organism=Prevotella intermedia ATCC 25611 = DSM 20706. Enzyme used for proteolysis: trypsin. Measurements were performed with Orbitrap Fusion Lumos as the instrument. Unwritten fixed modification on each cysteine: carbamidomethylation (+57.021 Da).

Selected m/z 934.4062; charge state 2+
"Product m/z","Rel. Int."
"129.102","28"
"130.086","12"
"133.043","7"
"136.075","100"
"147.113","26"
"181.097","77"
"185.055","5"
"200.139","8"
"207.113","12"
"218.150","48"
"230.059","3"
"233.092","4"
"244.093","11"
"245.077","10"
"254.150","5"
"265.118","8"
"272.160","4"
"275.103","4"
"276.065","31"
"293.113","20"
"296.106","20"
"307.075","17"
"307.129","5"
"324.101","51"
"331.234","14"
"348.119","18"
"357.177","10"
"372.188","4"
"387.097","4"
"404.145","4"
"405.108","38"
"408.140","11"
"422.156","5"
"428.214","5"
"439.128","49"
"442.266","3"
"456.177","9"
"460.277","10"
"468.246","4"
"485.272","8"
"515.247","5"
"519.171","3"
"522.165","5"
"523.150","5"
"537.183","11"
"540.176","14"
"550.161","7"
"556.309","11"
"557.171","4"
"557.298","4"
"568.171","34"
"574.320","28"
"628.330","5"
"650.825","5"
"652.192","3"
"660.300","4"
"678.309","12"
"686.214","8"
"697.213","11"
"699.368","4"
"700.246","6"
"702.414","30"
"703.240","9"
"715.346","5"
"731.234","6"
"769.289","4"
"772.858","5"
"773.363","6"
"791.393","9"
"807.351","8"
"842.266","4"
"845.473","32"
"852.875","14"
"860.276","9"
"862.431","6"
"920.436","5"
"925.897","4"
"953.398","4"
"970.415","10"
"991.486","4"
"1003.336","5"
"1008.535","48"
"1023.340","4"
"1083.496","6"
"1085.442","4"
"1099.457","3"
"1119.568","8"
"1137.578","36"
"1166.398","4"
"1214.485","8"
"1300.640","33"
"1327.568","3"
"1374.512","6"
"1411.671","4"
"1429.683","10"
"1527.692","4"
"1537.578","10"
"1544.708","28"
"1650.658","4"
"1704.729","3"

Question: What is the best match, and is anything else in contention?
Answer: YCDEYEYE[Methyl]KNEIAK
Estimated probability: 90%
Other candidates: none close

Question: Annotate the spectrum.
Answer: 129.10 y(1)-H2O; 130.09 y(1)-NH3; 133.04 immonium C(cam); 136.08 immonium Y; 147.11 y(1); 200.14 y(2)-H2O; 218.15 y(2); 244.09 int NE; 245.08 int DE; 254.15 int E[Methyl]K-H2O; 265.12 int EY-CO; 272.16 int E[Methyl]K; 275.10 int EY-H2O; 276.07 int CD; 293.11 int EY; 296.11 a(2); 307.13 int YE[Methyl]; 324.10 b(2); 331.23 y(3); 357.18 int NEI; 372.19 int KNE; 387.10 int CDE-H2O; 404.15 int EYE-H2O; 405.11 int CDE; 408.14 int DEY; 422.16 int EYE; 428.21 int NEIA; 439.13 b(3); 442.27 y(4)-H2O; 456.18 int YEY; 460.28 y(4); 485.27 int KNEI; 515.25 int E[Methyl]KNE; 537.18 int DEYE; 540.18 a(4); 550.16 b(4)-H2O; 556.31 y(5)-H2O; 557.30 y(5)-NH3; 568.17 b(4); 574.32 y(5); 650.83 y(10)^2; 702.41 y(6); 703.24 a(5); 715.35 y(11)^2; 731.23 b(5); 769.29 b(11)^2; 772.86 y(12)^2; 773.36 y(12)^2 iso1; 842.27 b(6)-H2O; 845.47 y(7); 852.88 y(13)^2; 860.28 b(6); 925.90 precursor-NH3^2; 1008.54 y(8); 1023.34 b(7); 1119.57 y(9)-H2O; 1137.58 y(9); 1166.40 b(8); 1300.64 y(10); 1411.67 y(11)-H2O; 1429.68 y(11); 1527.69 y(12)-NH3; 1537.58 b(11); 1544.71 y(12); 1650.66 b(12); 1704.73 y(13)

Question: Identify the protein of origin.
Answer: Uncharacterized protein (CTM46_08640, A0A2D3LLM4), residues 120 to 133 (not unique: other genes encoding it, 9).